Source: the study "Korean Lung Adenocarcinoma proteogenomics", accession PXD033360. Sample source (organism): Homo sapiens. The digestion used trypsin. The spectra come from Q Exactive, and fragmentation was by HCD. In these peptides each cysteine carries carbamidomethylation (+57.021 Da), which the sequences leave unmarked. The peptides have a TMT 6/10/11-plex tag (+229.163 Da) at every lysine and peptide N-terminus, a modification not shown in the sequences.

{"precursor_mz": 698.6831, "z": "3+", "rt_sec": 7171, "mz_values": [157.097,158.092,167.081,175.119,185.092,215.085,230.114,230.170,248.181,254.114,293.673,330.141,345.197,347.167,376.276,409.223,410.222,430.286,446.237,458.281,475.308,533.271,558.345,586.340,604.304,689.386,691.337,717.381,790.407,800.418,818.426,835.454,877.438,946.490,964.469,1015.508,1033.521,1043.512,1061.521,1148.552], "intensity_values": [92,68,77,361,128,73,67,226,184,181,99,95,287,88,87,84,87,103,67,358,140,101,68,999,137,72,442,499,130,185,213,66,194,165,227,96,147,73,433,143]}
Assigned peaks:
175.119,y(1)+ +R
347.167,y(3)+ +GD
446.237,y(4)+ +V
533.271,y(5)+ +S
604.304,y(6)+ +A
691.337,y(7)+ +S
790.407,y(8)+ +V
877.438,y(9)+ +S
964.469,y(10)+ +S
1061.521,y(11)+ +P
1148.552,y(12)+ +S
345.197,b(1)+ +D
458.281,b(2)+ +I
586.340,b(3)+ +Q
717.381,b(4)+ +M
818.426,b(5)+ +T
946.490,b(6)+ +Q
1033.521,b(7)+ +S
158.092,y(1)-NH3+
330.141,y(3)-NH3+
1043.512,y(11)-H2O+
800.418,b(5)-H2O+
1015.508,b(7)-H2O+
430.286,a(2)+
558.345,a(3)+
689.386,a(4)+
157.097,VG internal
167.081,SP-H2O internal
185.092,SP internal
230.114,TQ internal
230.170,tag ion
First choice: DIQMTQSPSSVSASVGDR
Probability correct: 0.99
Cleavages seen: 16 of 17
Measured neutral mass: 2093.027 Da